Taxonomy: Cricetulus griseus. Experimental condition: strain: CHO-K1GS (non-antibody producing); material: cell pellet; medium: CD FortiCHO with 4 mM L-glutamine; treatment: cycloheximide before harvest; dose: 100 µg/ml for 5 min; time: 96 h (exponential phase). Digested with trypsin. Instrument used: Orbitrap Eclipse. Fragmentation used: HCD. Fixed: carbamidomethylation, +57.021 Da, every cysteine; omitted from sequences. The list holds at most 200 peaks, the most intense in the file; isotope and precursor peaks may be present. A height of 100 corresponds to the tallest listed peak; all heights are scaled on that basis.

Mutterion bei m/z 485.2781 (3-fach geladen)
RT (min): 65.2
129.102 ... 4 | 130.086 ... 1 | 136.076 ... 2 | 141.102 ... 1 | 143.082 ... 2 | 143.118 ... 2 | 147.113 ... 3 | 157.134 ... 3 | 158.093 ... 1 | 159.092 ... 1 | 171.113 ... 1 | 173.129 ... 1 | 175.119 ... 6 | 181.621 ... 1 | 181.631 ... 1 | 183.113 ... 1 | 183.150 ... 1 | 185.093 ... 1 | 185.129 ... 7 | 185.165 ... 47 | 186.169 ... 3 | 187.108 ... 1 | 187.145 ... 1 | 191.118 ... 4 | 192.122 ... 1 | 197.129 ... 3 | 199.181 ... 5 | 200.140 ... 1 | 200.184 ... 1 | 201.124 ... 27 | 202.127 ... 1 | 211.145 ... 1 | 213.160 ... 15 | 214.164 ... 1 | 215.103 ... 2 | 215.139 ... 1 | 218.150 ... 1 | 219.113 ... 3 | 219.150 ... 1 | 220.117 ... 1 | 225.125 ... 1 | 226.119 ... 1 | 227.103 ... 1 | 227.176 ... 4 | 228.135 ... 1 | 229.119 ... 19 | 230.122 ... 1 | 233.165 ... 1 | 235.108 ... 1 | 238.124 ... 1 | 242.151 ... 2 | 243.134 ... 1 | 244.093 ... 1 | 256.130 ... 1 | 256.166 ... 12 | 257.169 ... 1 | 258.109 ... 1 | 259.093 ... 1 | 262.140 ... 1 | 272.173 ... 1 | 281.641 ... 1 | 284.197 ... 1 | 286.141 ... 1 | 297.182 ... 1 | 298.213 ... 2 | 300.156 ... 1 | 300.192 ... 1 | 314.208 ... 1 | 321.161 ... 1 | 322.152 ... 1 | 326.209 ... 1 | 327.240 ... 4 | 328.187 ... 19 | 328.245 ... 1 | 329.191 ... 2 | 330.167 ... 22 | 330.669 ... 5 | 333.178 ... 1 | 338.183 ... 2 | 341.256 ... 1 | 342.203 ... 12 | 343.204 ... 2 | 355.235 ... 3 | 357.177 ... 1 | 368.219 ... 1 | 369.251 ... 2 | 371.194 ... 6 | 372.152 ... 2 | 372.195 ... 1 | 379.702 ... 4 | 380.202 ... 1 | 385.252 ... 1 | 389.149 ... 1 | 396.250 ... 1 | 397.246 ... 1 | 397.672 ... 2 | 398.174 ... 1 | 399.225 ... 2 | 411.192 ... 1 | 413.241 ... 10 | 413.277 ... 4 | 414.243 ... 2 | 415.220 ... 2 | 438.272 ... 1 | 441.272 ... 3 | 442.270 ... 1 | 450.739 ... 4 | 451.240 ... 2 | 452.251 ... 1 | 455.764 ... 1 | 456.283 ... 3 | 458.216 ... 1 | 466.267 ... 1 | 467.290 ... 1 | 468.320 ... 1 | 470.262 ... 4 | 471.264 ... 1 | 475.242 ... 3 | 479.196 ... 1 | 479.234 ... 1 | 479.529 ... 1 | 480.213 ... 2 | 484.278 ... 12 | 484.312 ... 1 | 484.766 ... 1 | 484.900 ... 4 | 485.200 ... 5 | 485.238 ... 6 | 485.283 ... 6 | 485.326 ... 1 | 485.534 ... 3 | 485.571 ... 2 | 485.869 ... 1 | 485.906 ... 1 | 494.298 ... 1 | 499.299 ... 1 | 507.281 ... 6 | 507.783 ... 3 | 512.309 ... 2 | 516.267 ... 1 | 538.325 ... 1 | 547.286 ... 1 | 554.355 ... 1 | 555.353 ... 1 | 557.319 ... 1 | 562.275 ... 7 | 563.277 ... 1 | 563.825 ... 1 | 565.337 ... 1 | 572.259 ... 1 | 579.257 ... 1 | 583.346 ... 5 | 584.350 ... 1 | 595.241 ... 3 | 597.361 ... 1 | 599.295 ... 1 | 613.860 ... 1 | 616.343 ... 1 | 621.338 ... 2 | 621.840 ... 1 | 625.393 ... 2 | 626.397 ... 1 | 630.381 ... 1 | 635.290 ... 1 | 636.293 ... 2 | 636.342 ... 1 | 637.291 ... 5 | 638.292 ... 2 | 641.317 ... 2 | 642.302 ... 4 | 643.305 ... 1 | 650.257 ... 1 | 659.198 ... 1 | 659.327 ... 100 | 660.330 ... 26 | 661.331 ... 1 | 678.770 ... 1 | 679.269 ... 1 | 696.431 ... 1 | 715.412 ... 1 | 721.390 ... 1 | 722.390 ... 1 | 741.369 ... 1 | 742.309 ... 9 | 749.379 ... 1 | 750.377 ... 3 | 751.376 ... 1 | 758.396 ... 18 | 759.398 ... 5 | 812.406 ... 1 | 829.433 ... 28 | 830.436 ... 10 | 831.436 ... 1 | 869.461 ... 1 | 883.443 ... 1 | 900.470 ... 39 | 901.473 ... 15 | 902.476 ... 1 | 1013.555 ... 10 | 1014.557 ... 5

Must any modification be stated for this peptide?
No.

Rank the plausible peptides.
LVDIIAAVPSHYR
Estimated probability: 0.99
Other candidates: none close

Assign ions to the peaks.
{"136.076": "Y immonium", "143.082": "AA internal", "143.118": "AV-CO internal", "157.134": "IA-CO internal", "158.093": "y1-NH3", "171.113": "AV internal", "175.119": "y1", "185.093": "PS internal", "185.129": "IA internal", "185.165": "a2", "186.169": "a2 isotope", "187.108": "VD-CO internal", "197.129": "VP internal", "199.181": "II-CO internal", "200.184": "II-CO internal isotope", "201.124": "DI-CO internal", "202.127": "DI-CO internal isotope", "213.160": "b2", "214.164": "b2 isotope", "215.103": "VD internal", "227.176": "II internal", "229.119": "DI internal", "230.122": "DI internal isotope", "238.124": "y3²⁺", "242.151": "AAV internal", "256.166": "IAA internal", "257.169": "IAA internal isotope", "281.641": "y4²⁺", "298.213": "IIA internal", "300.192": "a3", "322.152": "PSH internal", "328.187": "b3", "329.191": "b3 isotope", "330.167": "y5²⁺", "330.669": "y5²⁺ isotope", "338.183": "y2", "342.203": "DII internal", "343.204": "DII internal isotope", "355.235": "IAAV internal", "369.251": "IIAA internal", "379.702": "y6²⁺", "380.202": "y6²⁺ isotope", "413.241": "DIIA internal", "413.277": "a4", "414.243": "DIIA internal isotope", "415.220": "y7²⁺", "441.272": "b4", "442.270": "b4 isotope", "450.739": "y8²⁺", "451.240": "y8²⁺ isotope", "458.216": "y3-NH3", "475.242": "y3", "507.281": "y9²⁺", "507.783": "y9²⁺ isotope", "554.355": "b5", "562.275": "y4", "563.277": "y4 isotope", "563.825": "y10²⁺", "621.338": "y11²⁺", "621.840": "y11²⁺ isotope", "625.393": "b6", "626.397": "b6 isotope", "641.317": "y5-H2O", "642.302": "y5-NH3", "643.305": "y5-NH3 isotope", "659.327": "y5", "660.330": "y5 isotope", "661.331": "y5 2nd isotope", "696.431": "b7", "741.369": "y6-NH3", "758.396": "y6", "759.398": "y6 isotope", "812.406": "y7-NH3", "829.433": "y7", "830.436": "y7 isotope", "831.436": "y7 2nd isotope", "883.443": "y8-NH3", "900.470": "y8", "901.473": "y8 isotope", "902.476": "y8 2nd isotope", "1013.555": "y9", "1014.557": "y9 isotope"}

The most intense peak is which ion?
The peak at m/z 659.327 is assigned to y5, which represents the last 5 residues (PSHYR), charge 1+.

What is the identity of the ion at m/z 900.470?
The peak at m/z 900.470 is the ion y8, which here means the last 8 residues (AAVPSHYR), charge 1+.

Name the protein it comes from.
Elongator complex protein 3 (Elp3, G3I6L2), residues 66 to 78.

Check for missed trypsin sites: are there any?
Missed cleavages: none.